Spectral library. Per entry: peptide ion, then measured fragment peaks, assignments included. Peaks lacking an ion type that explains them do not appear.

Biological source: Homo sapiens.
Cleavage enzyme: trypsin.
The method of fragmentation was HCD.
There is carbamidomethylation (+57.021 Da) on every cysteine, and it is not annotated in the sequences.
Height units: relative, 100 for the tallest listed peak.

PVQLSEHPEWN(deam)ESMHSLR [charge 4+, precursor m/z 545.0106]
```text
mass=110.072, height=39 (H immonium)
mass=159.092, height=13 (W immonium)
mass=169.134, height=100 (a2)
mass=173.129, height=17 (internal-LS-CO)
mass=175.120, height=13 (y1)
mass=197.129, height=40 (b2)
mass=199.109, height=7 (internal-PE-CO)
mass=201.124, height=10 (internal-LS)
mass=227.104, height=12 (internal-PE)
mass=228.135, height=18 (internal-VQ)
mass=256.651, height=27 (y4^2+)
mass=322.172, height=7 (y5^2+)
mass=325.188, height=23 (b3)
mass=354.140, height=10 (internal-SEH)
mass=365.689, height=10 (y6^2+)
mass=375.236, height=34 (y3)
mass=421.203, height=7 (y7-H2O^2+)
mass=430.212, height=6 (y7^2+)
mass=462.877, height=26 (y11^3+)
mass=467.229, height=8 (internal-LSEH)
mass=508.565, height=7 (y12^3+)
mass=512.296, height=47 (y4)
mass=528.210, height=7 (internal-PEWN(deam))
mass=540.755, height=10 (parent-NH3^4+)
mass=541.006, height=7 (parent-NH3^4+ isotope)
mass=580.594, height=11 (y14^3+)
mass=580.767, height=12 (y9^2+)
mass=618.286, height=22 (y15^3+)
mass=643.341, height=15 (y5)
mass=645.295, height=6 (y10^2+)
mass=660.969, height=10 (y16^3+)
mass=693.814, height=50 (y11^2+)
mass=693.987, height=13 (y17^3+)
mass=730.371, height=21 (y6)
mass=762.333, height=10 (y12^2+)
mass=773.394, height=6 (b7-H2O)
mass=791.416, height=10 (b7)
mass=859.411, height=13 (y7)
mass=870.379, height=21 (y14^2+)
mass=888.449, height=11 (b8)
mass=926.922, height=20 (y15^2+)
mass=974.445, height=12 (y8)
mass=1160.519, height=13 (y9)
mass=1386.612, height=12 (y11)
```
Chance of being right: 99%

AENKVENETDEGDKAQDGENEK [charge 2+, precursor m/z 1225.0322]
```text
mass=201.086, height=6 (b2)
mass=243.144, height=15 (internal-NK)
mass=244.092, height=4 (internal-EN)
mass=315.128, height=8 (b3)
mass=390.197, height=16 (y3)
mass=426.199, height=5 (b4-NH3)
mass=443.223, height=15 (b4)
mass=524.281, height=14 (b5-H2O)
mass=542.292, height=40 (b5)
mass=576.261, height=91 (y5)
mass=671.332, height=24 (b6)
mass=691.286, height=21 (y6)
mass=785.377, height=10 (b7)
mass=802.320, height=8 (y7-NH3)
mass=819.344, height=14 (y7)
mass=890.384, height=25 (y8)
mass=914.412, height=10 (b8)
mass=1015.462, height=5 (b9)
mass=1018.475, height=34 (y9)
mass=1067.971, height=4 (y19^2+)
mass=1087.456, height=5 (b20^2+)
mass=1116.482, height=6 (y10-NH3)
mass=1124.989, height=12 (y20^2+)
mass=1125.495, height=24 (y20^2+ isotope)
mass=1130.490, height=30 (b10)
mass=1143.469, height=5 (b21-NH3^2+)
mass=1151.969, height=11 (b21^2+)
mass=1173.497, height=5 (y11-NH3)
mass=1190.527, height=20 (y11)
mass=1216.036, height=39 (parent-H2O^2+)
mass=1216.526, height=100 (parent-NH3^2+)
mass=1259.537, height=10 (b11)
mass=1301.556, height=6 (y12-H2O)
mass=1319.565, height=34 (y12)
mass=1431.579, height=18 (b13)
mass=1434.605, height=13 (y13)
mass=1535.638, height=20 (y14)
mass=1559.683, height=9 (b14)
mass=1630.707, height=6 (b15)
mass=1758.779, height=6 (b16)
mass=1761.700, height=8 (y16-NH3)
mass=1778.713, height=17 (y16)
mass=1856.771, height=5 (b17-NH3)
mass=1873.801, height=33 (b17)
mass=1889.750, height=5 (y17-H2O)
mass=1907.768, height=21 (y17)
mass=2006.830, height=11 (y18)
mass=2059.866, height=5 (b19)
```
Chance of being right: 99%

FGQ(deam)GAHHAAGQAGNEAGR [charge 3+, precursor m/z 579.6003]
```text
mass=101.072, height=8 (Q immonium)
mass=102.056, height=8 (E immonium)
mass=110.072, height=22 (H immonium)
mass=112.087, height=9 (R-NH3 immonium)
mass=120.081, height=100 (F immonium)
mass=129.066, height=9 (internal-GA)
mass=175.119, height=10 (y1)
mass=177.103, height=11 (a2)
mass=187.072, height=4 (internal-GQ(deam))
mass=205.098, height=18 (b2)
mass=216.098, height=5 (internal-NE-CO)
mass=226.083, height=10 (internal-NE-H2O)
mass=232.141, height=7 (y2)
mass=244.093, height=49 (internal-NE)
mass=303.178, height=12 (y3)
mass=404.181, height=6 (b8^2+)
mass=432.222, height=7 (y4)
mass=439.699, height=5 (b9^2+)
mass=532.239, height=13 (b11^2+)
mass=546.264, height=8 (y5)
mass=569.772, height=7 (y12^2+)
mass=603.286, height=39 (y6)
mass=638.301, height=6 (y13^2+)
mass=674.323, height=30 (y7)
mass=702.331, height=10 (y15^2+)
mass=766.852, height=6 (y16^2+)
mass=767.353, height=6 (y16^2+ isotope)
mass=786.358, height=4 (y17-H2O^2+)
mass=786.852, height=7 (y17-NH3^2+)
mass=795.364, height=27 (y17^2+)
mass=859.403, height=17 (y9)
mass=930.441, height=13 (y10)
mass=935.411, height=6 (b10)
mass=1001.478, height=13 (y11)
mass=1138.536, height=8 (y12)
```
Chance of being right: 99%

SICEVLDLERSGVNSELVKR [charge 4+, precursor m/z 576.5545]
```text
mass=102.055, height=7 (E immonium)
mass=133.043, height=20 (C(cam) immonium)
mass=173.128, height=100 (a2)
mass=175.119, height=10 (y1)
mass=201.123, height=22 (b2)
mass=361.151, height=8 (b3)
mass=389.148, height=17 (internal-CEV)
mass=402.282, height=7 (y3)
mass=515.364, height=8 (y4)
mass=526.528, height=6 (y18^4+)
mass=526.778, height=9 (y18^4+ isotope)
mass=527.027, height=6 (y18^4+ 2nd isotope)
mass=572.317, height=9 (y15^3+)
mass=605.343, height=6 (y16^3+)
mass=622.856, height=6 (y11^2+)
mass=648.350, height=6 (y17^3+)
mass=687.377, height=7 (y12^2+)
mass=701.699, height=12 (y18^3+)
mass=743.916, height=16 (y13^2+)
mass=801.431, height=37 (y14^2+)
mass=857.973, height=43 (y15^2+)
mass=907.508, height=30 (y16^2+)
mass=908.008, height=37 (y16^2+ isotope)
```
Chance of being right: 99%

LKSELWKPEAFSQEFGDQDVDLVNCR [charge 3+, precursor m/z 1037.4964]
```text
mass=120.080, height=33 (F immonium)
mass=159.091, height=20 (W immonium)
mass=175.118, height=16 (y1)
mass=199.107, height=14 (internal-PE-CO)
mass=207.112, height=34 (internal-FS-CO)
mass=227.102, height=23 (internal-PE)
mass=235.107, height=28 (internal-FS)
mass=242.186, height=36 (b2)
mass=298.138, height=22 (internal-PEA)
mass=330.165, height=14 (internal-SEL)
mass=335.147, height=16 (y2)
mass=449.191, height=92 (y3)
mass=458.259, height=15 (b4)
mass=548.257, height=46 (y4)
mass=571.344, height=19 (b5)
mass=661.344, height=65 (y5)
mass=757.424, height=55 (b6)
mass=772.908, height=13 (b13^2+)
mass=773.410, height=14 (b13^2+ isotope)
mass=776.369, height=83 (y6)
mass=837.431, height=36 (b14^2+)
mass=875.437, height=54 (y7)
mass=885.517, height=47 (b7)
mass=910.954, height=19 (b15^2+)
mass=990.464, height=46 (y8)
mass=996.983, height=18 (b17^2+)
mass=1031.821, height=14 (parent-NH3^3+)
mass=1101.499, height=18 (y9-NH3)
mass=1118.524, height=58 (y9)
mass=1177.540, height=18 (y20^2+)
mass=1233.545, height=27 (y10)
mass=1290.570, height=100 (y11)
mass=1329.715, height=19 (b11)
mass=1437.639, height=66 (y12)
mass=1566.684, height=20 (y13)
mass=1673.853, height=18 (b14)
```
Chance of being right: 99%